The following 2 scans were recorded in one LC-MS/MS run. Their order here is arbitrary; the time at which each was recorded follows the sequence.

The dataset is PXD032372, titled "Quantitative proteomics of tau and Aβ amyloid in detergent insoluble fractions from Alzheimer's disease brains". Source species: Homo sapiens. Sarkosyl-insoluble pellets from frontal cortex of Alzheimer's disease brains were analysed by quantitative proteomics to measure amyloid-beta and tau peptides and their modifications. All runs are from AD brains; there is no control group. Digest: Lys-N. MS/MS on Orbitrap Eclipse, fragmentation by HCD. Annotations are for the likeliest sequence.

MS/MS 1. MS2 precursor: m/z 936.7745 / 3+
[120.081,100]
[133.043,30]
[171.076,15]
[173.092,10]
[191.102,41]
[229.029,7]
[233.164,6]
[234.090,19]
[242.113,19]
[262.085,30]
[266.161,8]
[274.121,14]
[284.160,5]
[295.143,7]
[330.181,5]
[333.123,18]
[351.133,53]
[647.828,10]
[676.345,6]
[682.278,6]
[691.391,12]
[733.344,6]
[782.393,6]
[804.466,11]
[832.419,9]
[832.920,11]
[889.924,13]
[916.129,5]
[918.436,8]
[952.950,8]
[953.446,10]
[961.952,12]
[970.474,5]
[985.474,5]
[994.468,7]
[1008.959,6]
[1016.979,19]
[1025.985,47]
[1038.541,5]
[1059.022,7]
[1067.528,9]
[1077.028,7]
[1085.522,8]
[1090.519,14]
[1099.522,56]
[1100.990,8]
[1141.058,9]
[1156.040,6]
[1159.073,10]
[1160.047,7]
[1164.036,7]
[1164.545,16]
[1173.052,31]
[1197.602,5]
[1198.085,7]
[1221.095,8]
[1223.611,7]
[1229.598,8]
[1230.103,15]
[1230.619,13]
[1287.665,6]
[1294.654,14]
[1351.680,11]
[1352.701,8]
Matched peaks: {"y2": 191.102, "y3": 351.133, "b2": 266.161, "b7": 691.391, "b8": 804.466, "b10": 1038.541, "b12": 1223.611, "b13": 1294.654, "b13^2": 647.828, "b14": 1351.680, "b14^2": 676.345, "b17^2": 832.419, "b18^2": 889.924, "b19^2": 918.436, "b20^2": 961.952, "b21^2": 1025.985, "b22^2": 1099.522, "b23^2": 1173.052, "b24^2": 1229.598, "y2-18": 173.092, "y3-18": 333.123, "b20-18^2": 952.950, "b20-17^2": 953.446, "b21-18^2": 1016.979, "b22-18^2": 1090.519, "b23-18^2": 1164.036, "b23-17^2": 1164.545, "b24-17^2": 1221.095, "internal-C[Carbamidomethyl]T-28": 234.090, "internal-C[Carbamidomethyl]T": 262.085, "internal-IC[Carbamidomethyl]": 274.121, "internal-FF": 295.143, "imm. F": 120.081, "imm. C(cam)": 133.043, "b17^2 M+1": 832.920, "b24^2 M+1": 1230.103}
Rank 1: KHTGPGILSM[Oxidation]ANAGPNTN[Deamidated]GSQFFIC[Carbamidomethyl]TA
Confidence: high, 85%
Also possible: KHTGPGILSM[Oxidation]ANAGPN[Deamidated]TNGSQFFIC[Carbamidomethyl]TA (very low, 15%)
The doubt is over which residue is modified.
Recorded at 82.3 min

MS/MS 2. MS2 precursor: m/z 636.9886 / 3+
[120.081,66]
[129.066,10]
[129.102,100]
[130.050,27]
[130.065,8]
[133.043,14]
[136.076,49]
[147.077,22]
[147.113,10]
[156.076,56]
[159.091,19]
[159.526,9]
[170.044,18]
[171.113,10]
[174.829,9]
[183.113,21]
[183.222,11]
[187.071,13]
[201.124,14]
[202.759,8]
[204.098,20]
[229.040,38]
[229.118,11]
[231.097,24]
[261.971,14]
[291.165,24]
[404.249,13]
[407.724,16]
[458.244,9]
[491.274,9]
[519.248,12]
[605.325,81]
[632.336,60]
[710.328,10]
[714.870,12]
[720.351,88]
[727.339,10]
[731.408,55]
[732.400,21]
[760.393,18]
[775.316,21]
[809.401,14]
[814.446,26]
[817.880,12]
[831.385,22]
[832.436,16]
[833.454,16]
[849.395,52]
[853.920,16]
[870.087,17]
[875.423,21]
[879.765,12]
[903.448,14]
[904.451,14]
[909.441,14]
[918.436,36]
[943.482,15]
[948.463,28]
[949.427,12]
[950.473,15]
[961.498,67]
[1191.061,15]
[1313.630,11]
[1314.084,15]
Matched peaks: {"y1": 147.113, "y3": 291.165, "y4": 404.249, "y7": 605.325, "y8": 720.351, "y9": 849.395, "y10": 948.463, "b6": 632.336, "b7": 731.408, "b9": 961.498, "y1-18": 129.102, "y9-18": 831.385, "b3-18^2": 120.081, "b8-18": 814.446, "b8-18^2": 407.724, "b9-18": 943.482, "internal-GA": 129.066, "internal-LG": 171.113, "internal-VT-18": 183.113, "internal-AD": 187.071, "internal-VT": 201.124, "internal-EV": 229.118, "internal-TE": 231.097}
Rank 1: KGADFLVTEVEN[Deamidated]GGSLGSK
Confidence: very high, 99%
Recorded at 69.7 min